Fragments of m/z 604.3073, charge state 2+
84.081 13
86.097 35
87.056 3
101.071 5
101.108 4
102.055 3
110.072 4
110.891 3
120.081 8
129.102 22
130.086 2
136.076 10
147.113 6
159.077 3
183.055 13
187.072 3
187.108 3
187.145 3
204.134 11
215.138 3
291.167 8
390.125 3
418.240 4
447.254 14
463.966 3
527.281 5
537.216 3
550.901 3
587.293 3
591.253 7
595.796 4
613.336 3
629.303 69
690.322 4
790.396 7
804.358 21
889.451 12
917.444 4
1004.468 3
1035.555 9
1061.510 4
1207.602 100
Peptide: D(+57.02)RFDVNISGK
Probability correct: 70%
Alternatives: (+57.02)-DRFDVNISGK, 10%; DRFD(+57.02)VNISGK, 5%
Localization is not certain.
Observed mass: 1206.600 Da
Peak annotations (top candidate): 84.081 imm(K-NH3); 86.097 imm(L/I); 87.056 imm(N); 101.108 imm(K); 120.081 imm(F); 129.102 y1-H2O; 130.086 y1-NH3; 147.113 y1; 187.108 y2-NH3; 204.134 y2; 291.167 y3; 591.253 b4; 595.796 parent-NH3^2; 690.322 b5; 804.358 b6; 889.451 a7; 917.444 b7; 1004.468 b8; 1035.555 y9; 1061.510 b9; 1207.602 parent

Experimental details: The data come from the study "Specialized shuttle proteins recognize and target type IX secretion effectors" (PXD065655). Sampled organism(s): Flavobacterium johnsoniae. Experimental condition: strain: CJ1827 (streptomycin-resistant derivative of ATCC 17061); material: cell lysate; medium: Casitone Yeast Extract (CYE); extract: anti-GFP co-immunoprecipitation after DSSO cross-linking. Digestion protease: trypsin. Instrument for these spectra: Q Exactive Plus. These are deconvoluted peaks, so an ion of higher charge, the precursor included, can appear at its 1+ m/z.